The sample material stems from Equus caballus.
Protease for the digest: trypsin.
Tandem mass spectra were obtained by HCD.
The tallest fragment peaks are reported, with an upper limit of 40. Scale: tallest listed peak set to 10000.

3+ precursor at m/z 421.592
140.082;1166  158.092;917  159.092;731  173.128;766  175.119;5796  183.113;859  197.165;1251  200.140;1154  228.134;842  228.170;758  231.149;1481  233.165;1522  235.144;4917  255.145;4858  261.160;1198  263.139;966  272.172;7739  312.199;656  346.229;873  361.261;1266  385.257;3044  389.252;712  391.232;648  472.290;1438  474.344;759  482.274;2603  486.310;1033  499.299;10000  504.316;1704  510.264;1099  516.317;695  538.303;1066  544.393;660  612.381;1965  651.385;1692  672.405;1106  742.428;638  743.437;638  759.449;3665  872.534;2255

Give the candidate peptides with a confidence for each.
YVKIFINLPR
Confidence in the match: 0.99

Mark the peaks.
- 175.119: y1
- 272.172: y2
- 385.257: y3
- 499.299: y4
- 612.381: y5
- 759.449: y6
- 872.534: y7
- 263.139: b2
- 391.232: b3
- 504.316: b4
- 651.385: b5
- 158.092: y1-NH3
- 255.145: y2-NH3
- 482.274: y4-NH3
- 742.428: y6-NH3
- 486.310: b4-H2O
- 235.144: a2
- 200.140: int. IN-CO
- 228.134: int. IN
- 228.170: int. VK
- 233.165: int. IF-CO
- 261.160: int. IF
- 389.252: int. KIF